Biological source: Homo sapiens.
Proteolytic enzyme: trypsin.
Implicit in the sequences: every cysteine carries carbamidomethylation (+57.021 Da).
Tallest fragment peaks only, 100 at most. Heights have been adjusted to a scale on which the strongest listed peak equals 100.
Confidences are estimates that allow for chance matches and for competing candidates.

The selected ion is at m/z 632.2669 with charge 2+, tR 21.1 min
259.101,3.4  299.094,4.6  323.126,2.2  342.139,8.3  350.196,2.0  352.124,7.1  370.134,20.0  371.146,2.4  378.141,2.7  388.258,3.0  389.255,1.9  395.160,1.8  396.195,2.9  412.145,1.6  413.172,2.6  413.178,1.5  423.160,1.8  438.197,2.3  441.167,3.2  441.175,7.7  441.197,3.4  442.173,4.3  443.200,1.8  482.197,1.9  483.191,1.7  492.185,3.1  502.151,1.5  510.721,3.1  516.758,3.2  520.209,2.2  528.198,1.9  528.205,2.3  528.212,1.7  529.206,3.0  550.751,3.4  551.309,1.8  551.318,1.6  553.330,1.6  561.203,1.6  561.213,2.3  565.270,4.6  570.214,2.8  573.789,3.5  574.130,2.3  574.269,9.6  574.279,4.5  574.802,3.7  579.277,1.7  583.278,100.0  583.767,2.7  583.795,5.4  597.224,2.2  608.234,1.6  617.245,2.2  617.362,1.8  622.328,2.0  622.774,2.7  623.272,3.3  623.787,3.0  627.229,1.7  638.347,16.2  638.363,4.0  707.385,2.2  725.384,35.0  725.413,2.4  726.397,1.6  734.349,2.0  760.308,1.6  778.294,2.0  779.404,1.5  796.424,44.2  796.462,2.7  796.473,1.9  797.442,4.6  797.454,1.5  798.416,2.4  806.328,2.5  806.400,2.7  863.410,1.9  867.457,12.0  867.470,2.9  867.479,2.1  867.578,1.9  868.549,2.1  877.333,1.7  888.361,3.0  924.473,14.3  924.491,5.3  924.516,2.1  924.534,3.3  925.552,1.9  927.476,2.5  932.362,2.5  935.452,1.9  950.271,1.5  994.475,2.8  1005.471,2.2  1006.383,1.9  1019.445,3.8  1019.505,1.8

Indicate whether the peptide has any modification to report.
Yes, the peptide is modified: phosphorylation on S2.

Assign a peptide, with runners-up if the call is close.
GS(ph)DGAASSYQLK
Assignment confidence: 99%

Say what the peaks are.
388.258 -> y3 | 551.318 -> y4 | 638.347 -> y5 | 725.384 -> y6 | 796.424 -> y7 | 867.457 -> y8 | 924.473 -> y9 | 707.385 -> y6-H2O | 779.404 -> y7-NH3 | 299.094 -> b4-H3PO4 | 370.134 -> b5-H3PO4 | 441.175 -> b6-H3PO4 | 528.205 -> b7-H3PO4 | 778.294 -> b9-H3PO4 | 1019.445 -> b11-H3PO4 | 583.278 -> precursor-H3PO4²⁺ | 623.272 -> precursor-H2O²⁺

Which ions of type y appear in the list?
y3, y4, y5, y6, y7, y8 and y9.